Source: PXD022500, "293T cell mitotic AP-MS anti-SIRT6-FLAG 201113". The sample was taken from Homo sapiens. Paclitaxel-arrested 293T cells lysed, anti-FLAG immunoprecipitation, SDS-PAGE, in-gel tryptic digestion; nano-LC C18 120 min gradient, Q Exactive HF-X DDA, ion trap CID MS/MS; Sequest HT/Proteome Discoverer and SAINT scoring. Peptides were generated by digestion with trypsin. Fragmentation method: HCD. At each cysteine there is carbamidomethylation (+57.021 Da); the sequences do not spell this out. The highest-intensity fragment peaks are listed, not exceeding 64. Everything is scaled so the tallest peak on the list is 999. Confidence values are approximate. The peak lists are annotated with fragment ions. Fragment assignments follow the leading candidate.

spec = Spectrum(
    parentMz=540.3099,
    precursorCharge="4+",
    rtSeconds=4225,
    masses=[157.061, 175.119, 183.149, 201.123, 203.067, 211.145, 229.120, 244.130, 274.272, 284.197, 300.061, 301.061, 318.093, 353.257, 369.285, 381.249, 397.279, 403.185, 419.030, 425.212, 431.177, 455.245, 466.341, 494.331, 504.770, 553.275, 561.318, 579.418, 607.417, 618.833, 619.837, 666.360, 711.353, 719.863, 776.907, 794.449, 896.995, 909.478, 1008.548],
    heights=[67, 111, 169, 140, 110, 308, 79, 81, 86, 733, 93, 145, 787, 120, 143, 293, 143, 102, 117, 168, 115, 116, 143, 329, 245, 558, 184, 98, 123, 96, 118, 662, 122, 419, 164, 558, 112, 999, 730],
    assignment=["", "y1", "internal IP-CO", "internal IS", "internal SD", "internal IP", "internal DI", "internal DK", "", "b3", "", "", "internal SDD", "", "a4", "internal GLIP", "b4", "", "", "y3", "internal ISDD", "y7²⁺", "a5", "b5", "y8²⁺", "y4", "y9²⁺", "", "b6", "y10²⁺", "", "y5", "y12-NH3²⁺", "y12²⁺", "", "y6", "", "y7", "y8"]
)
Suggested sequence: LGLIPLISDDIVDKLQYSR
How sure: high
Other contenders: none in contention
Modifications: none
Formula: C98H164N24O30
Theoretical neutral mass: 2157.2045 Da
Matched intensity: 88%
Backbone bonds with an ion: 14 of 18
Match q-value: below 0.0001
Protein's organism: Homo sapiens